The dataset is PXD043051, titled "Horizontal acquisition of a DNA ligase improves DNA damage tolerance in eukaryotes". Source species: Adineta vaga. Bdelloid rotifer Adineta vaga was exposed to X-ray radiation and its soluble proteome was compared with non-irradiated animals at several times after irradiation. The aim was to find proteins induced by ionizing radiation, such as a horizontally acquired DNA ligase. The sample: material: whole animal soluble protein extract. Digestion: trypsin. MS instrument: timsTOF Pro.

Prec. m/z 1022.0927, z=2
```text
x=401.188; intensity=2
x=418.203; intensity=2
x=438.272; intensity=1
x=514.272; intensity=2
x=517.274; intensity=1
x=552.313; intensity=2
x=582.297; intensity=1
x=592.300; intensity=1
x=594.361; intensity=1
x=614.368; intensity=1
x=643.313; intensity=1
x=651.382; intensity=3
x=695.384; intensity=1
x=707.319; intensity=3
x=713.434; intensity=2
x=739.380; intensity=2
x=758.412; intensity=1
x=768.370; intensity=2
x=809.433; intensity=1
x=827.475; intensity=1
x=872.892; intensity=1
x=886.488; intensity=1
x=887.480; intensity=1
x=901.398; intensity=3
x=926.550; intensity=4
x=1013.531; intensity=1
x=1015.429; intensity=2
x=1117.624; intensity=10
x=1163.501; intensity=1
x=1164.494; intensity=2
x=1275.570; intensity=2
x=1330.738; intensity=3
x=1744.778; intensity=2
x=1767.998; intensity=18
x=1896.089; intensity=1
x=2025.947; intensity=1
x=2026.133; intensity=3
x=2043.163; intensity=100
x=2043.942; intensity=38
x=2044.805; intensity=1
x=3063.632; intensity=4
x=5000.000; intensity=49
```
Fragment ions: 1117.62 (y9); 1330.74 (y11); 1768.00 (y15); 1896.09 (y16); 614.37 (b5); 713.43 (b6); 827.48 (b7); 926.55 (b8); 2043.16 (precursor)
Leading candidate: FKPQLVNVPIVEYIEVR, low or FKPQLVNVPVIEYIEVR, low
Observed mass: 2042.171 Da